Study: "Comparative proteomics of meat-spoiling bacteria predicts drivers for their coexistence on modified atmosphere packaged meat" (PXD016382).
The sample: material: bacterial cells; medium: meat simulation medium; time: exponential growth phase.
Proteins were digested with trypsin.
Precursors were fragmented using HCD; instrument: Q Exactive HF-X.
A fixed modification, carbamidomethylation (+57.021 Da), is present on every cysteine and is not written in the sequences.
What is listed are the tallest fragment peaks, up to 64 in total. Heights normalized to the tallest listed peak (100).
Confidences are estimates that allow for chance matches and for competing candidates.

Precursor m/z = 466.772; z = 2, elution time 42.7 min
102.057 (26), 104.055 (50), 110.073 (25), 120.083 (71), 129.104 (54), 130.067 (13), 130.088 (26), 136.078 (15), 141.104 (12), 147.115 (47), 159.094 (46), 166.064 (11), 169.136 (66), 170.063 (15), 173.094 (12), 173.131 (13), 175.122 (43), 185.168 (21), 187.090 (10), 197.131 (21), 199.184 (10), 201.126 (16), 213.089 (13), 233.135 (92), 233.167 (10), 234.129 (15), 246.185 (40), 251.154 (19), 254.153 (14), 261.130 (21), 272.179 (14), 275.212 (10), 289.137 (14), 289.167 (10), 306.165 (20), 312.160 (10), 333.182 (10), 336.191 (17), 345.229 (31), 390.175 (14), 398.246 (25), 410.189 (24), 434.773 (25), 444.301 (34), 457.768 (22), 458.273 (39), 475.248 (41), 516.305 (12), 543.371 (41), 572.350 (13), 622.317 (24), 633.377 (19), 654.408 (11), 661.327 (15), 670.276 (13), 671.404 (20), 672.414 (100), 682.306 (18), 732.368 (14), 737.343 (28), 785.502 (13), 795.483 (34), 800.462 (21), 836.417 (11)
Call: M(ox)IEVVGIR
Confidence: almost certain, 99%
Modifications: oxidation on M1
Molecular formula: C40H73N11O12S
Calculated monoisotopic mass: 931.5161 Da
Explained intensity: 34%
Bonds covered: 6 of 7
Assigned peaks:
y1: 175.122
y3: 345.229
y4: 444.301
y5: 543.371
y6: 672.414
y7: 785.502
b2: 261.130
b3: 390.175
y6-H2O: 654.408
b2-CH4SO: 197.131
a2: 233.135
parent-CH4SO²⁺: 434.773
parent-H2O²⁺: 457.768
imm E: 102.057
imm M: 104.055